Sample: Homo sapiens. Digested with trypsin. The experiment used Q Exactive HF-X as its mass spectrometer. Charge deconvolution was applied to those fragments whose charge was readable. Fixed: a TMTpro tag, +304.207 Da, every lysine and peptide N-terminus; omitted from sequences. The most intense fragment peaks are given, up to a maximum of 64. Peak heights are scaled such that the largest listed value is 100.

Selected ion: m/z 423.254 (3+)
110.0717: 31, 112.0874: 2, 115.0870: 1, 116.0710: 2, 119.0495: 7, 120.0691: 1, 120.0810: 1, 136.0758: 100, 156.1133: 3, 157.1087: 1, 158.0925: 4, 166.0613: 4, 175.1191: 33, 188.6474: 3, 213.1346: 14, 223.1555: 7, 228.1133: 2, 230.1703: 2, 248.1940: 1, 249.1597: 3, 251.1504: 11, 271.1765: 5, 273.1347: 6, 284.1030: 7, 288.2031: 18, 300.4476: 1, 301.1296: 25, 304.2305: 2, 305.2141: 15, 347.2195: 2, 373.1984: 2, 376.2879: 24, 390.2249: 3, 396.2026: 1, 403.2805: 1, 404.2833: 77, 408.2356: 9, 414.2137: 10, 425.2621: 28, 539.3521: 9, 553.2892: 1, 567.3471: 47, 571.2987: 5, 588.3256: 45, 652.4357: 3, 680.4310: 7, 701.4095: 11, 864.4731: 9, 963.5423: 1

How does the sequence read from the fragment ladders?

Converting the precursor at m/z 423.254 (3+) to neutral mass gives 1266.740 Da.

Reading the y ions from the C-terminus, with water plus a proton (19.018) as the start:
y1 175.1191: +156.1013 = R
y2 288.2031: +113.0840 = L/I
y3 425.2621: +137.0590 = H
y4 588.3256: +163.0635 = Y
y5 701.4095: +113.0839 = L/I
y6 864.4731: +163.0636 = Y
Intact peptide (MH+) less the final y ion: 403.27 = V with the terminal +304.21

b series, reading in from the N-terminus, initial value a proton (1.007):
b1 404.2833: +403.2760 = V with the terminal +304.21
b2 567.3471: +163.0638 = Y
b3 680.4310: +113.0839 = L/I

It matches VYIYHLR, which is 1266.741 Da by calculation. These steps cannot tell L from I.

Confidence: 99%
Fragment matches: {"110.07": "immonium H", "112.09": "immonium R-NH3", "136.08": "immonium Y", "157.11": "y1-H2O", "158.09": "y1-NH3", "175.12": "y1", "213.13": "y3++", "223.16": "internal-HL-CO", "251.15": "internal-HL", "271.18": "y2-NH3", "273.13": "internal-YH-CO", "288.20": "y2", "301.13": "internal-YH", "305.21": "whole tag", "376.29": "a1", "404.28": "b1", "408.24": "y3-NH3", "414.21": "internal-IYH", "425.26": "y3", "539.35": "a2", "567.35": "b2", "571.30": "y4-NH3", "588.33": "y4", "652.44": "a3", "680.43": "b3", "701.41": "y5", "864.47": "y6"}